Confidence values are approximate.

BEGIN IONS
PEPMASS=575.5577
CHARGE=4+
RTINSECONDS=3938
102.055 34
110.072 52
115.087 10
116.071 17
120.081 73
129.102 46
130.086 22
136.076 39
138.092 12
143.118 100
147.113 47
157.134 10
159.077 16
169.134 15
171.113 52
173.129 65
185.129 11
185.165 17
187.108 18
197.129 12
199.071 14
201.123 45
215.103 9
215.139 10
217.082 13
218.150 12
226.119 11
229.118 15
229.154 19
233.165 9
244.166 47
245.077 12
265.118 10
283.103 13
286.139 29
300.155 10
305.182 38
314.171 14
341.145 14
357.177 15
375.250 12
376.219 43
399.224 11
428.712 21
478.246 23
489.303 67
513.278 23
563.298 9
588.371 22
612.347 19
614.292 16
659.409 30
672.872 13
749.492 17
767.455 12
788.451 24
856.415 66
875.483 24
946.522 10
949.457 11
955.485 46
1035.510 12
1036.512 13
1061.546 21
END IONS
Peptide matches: {"VRQEVEDVIGLDASEAVLASAK": "99%"}
Mods: none | Formula: C98H167N27O36 | Mass error: -2.2 ppm | Share of listed intensity explained: 70% | Source protein: Elongation factor 4 (lepA, P37949) | Protein positions: 153-174 | Protein's organism: Bacillus subtilis | Observed mass: 2298.202 Da | Order not fixed by the main ion series: V1-E4, E6-D7, I9-G10
Fragment annotation:
102.055,immonium E
120.081,b2-NH3(2+)
129.102,y1-H2O
130.086,y1-NH3
143.118,internal IG-CO
147.113,y1
157.134,internal LA-CO
159.077,internal AS
171.113,internal IG
185.129,internal LA
187.108,internal DV-CO
199.071,internal SE-H2O
201.123,y2-NH3
215.103,internal DV
217.082,internal SE
218.150,y2
229.118,internal EV
245.077,internal ED
286.139,internal GLD
300.155,internal LDA
305.182,y3
357.177,internal QEV
376.219,y4
399.224,internal IGLD
428.712,b7(2+)
478.246,b8(2+)
489.303,y5
513.278,b4
563.298,b10(2+)
588.371,y6
612.347,b5
659.409,y7
672.872,y14(2+)
788.451,y8
856.415,b7
875.483,y9
946.522,y10
955.485,b8
1061.546,y11

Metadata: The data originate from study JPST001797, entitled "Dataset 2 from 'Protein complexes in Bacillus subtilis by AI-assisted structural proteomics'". Sample species: Bacillus subtilis subsp. subtilis str. 168. Sample details: strain: 168; material: cell debris (insoluble fraction); treatment: in-cell crosslinking with DSSO; fraction: SCX 6, SEC 7. The digest was prepared with trypsin. Run on Q Exactive HF.